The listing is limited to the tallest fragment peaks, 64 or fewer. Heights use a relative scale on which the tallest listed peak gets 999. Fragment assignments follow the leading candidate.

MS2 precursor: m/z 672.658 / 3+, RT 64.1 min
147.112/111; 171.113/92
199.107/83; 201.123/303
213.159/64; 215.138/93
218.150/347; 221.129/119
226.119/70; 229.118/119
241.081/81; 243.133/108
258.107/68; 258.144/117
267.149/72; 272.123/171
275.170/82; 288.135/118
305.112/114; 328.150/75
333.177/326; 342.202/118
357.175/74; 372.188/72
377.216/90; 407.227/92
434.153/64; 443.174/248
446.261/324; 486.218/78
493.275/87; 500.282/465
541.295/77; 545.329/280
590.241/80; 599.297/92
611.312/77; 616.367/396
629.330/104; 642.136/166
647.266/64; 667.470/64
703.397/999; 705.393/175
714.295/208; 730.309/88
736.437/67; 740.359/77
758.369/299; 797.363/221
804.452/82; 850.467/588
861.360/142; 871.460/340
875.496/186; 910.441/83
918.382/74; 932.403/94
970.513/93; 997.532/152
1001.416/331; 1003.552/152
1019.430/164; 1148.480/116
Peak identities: 147.112 [y1 +K], 218.150 [y2 +A], 333.177 [y3 +D], 446.261 [y4 +I], 545.329 [y5 +V], 616.367 [y6 +A], 703.397 [y7 +S], 850.467 [y8 +F], 997.532 [y9 +F], 272.123 [b3 +VGD], 714.295 [b7], 861.360 [b8 +F], 918.382 [b9 +G], 1019.430 [b10 +T], 201.123 [y2-NH3], 1001.416 [b10-H2O], 1148.480 [b11-H2O], 171.113 [int(AV)], 199.107 [int(PT)], 213.159 [int(VI)], 229.118 [int(ID)], 258.144 [int(SAV)], 328.150 [int(PTE)], 443.174 [int(DPTE)], 590.241 [int(PTEDF)], 647.266 [int(PTEDFG)]
Rank 1: VGDPTEDFGTFFSAVIDAK
Match confidence: almost certain
Close rivals: none
PTMs: none
Bonds covered: 13 of 18
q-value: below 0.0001
Residues the ladder does not order: V1-D3, P4-D7

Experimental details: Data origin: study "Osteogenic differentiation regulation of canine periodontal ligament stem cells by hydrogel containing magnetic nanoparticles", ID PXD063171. Species sampled: Canis lupus lupus. The sample: material: periodontal ligament stem cells. Proteolysis: trypsin. Spectra were acquired on Q Exactive.